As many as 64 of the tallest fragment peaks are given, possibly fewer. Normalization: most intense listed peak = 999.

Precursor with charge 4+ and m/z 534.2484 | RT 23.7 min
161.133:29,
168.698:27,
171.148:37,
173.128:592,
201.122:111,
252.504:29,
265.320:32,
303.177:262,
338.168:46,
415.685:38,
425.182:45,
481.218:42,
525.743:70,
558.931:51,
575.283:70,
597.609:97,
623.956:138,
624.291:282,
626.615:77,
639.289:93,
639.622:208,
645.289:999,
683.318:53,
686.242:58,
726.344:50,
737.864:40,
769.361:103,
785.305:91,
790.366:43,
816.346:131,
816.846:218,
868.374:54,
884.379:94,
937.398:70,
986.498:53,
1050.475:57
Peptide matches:
#1 SLGSDHSSDVVLM(+15.99)DEKDQR (confidence 99%)
Mods: oxidation on M13
Formula: C85H140N26O36S
Calculated monoisotopic mass: 2132.9644 Da
Matched intensity: 55%
Bonds covered: 9 of 18
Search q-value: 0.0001
Taxon: Ferrimicrobium acidiphilum
Cleavage: one end was not made by the enzyme
Labelled peaks: 173.128 [a2+] | 201.122 [b2+] | 303.177 [y2+] | 338.168 [y5++] | 525.743 [y8++] | 558.931 [y14+++] | 575.283 [y9++] | 645.289 [y17+++] | 769.361 [y13++] | 790.366 [y6+] | 937.398 [y7+] | 1050.475 [y8+]

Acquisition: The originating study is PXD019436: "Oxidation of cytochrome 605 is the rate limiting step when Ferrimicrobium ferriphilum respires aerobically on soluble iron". Species sampled: Ferrimicrobium acidiphilum DSM 19497. Sample details: strain: DSM 19497; material: cells. The protease used was trypsin. The peptide ions were fragmented by HCD; the mass spectrometer was Orbitrap Fusion.